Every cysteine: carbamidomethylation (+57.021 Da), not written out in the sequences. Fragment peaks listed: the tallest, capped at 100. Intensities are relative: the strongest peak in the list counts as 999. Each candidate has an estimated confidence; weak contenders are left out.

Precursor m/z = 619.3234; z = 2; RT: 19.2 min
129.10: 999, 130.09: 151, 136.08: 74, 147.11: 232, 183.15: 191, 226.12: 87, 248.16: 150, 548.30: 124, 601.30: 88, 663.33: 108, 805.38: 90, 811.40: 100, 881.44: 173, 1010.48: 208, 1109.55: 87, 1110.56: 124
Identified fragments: 147.11: y1; 248.16: y2; 548.30: y5; 663.33: y6; 881.44: y8; 1010.48: y9; 1109.55: y10; 129.10: y1-H2O; 130.09: y1-NH3
Peptide call: KVEAFDSNVTK
Probability: 99%
Modified residues: none; Chemical formula: C54H88N14O19; Calculated mass: 1236.6350 Da; Bonds covered: 7 of 10; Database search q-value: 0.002; Neutral mass: 1236.632 Da; Termini: one end was not made by the enzyme

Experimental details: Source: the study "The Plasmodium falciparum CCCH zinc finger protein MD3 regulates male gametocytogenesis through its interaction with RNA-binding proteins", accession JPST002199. Sample conditions: organism: Plasmodium falciparum. Proteolysis was carried out with trypsin. The spectra were recorded with HCD fragmentation.